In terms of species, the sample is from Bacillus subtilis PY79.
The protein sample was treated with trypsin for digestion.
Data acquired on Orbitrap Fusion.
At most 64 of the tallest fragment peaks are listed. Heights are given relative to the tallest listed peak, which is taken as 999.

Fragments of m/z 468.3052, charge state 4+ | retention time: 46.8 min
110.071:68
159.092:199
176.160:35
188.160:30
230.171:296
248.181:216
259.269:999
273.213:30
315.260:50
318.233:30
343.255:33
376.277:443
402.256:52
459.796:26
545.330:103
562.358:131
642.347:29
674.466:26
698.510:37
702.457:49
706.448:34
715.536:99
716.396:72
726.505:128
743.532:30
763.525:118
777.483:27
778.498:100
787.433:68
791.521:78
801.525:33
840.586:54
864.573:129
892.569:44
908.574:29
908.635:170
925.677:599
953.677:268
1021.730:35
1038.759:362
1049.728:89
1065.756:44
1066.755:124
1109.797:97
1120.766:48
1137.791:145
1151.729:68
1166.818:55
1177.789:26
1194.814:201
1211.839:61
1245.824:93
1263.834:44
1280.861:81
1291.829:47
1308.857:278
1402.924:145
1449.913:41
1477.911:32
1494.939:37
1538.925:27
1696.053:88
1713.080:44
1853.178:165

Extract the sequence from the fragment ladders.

The precursor at m/z 468.3052, charge 4+, has a neutral mass of 1869.192 Da.

The b ladder begins at 1.007 (a proton) and is read from the N-terminus:
b2 743.532: +742.525 = tentatively K(+229.16) + R, after taking off the terminal +229.16, order unknown
b3 840.586: +97.054 = P
b4 953.677: +113.091 = L/I
b5 1066.755: +113.078 = L/I
b6 1137.791: +71.036 = A
b7 1194.814: +57.023 = G
b8 1308.857: +114.043 = N
b9 1494.939: +186.082 = W
Gap between the last b ion and the whole peptide (MH+, less water): 357.25 = K(+229.16)

From these steps alone: <gap 742.525>PLLAGNWK[TMT6plex]. L is written for L/I.

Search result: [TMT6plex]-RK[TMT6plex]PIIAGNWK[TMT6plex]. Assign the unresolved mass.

742.525: [TMT6plex]-RK[TMT6plex], 742.522 by calculation
The peptide's calculated mass is 1869.192 Da.

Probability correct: 99%
Peak identities:
m/z 159.092: immonium W
m/z 230.171: cleaved tag
m/z 376.277: y1
m/z 545.330: y2-NH3
m/z 562.358: y2
m/z 715.536: a2
m/z 716.396: y4-NH3
m/z 726.505: b2-NH3
m/z 743.532: b2
m/z 787.433: y5-NH3
m/z 840.586: b3
m/z 925.677: a4
m/z 953.677: b4
m/z 1038.759: a5
m/z 1049.728: b5-NH3
m/z 1066.755: b5
m/z 1109.797: a6
m/z 1120.766: b6-NH3
m/z 1137.791: b6
m/z 1166.818: a7
m/z 1177.789: b7-NH3
m/z 1194.814: b7
m/z 1280.861: a8
m/z 1291.829: b8-NH3
m/z 1308.857: b8
m/z 1477.911: b9-NH3
m/z 1494.939: b9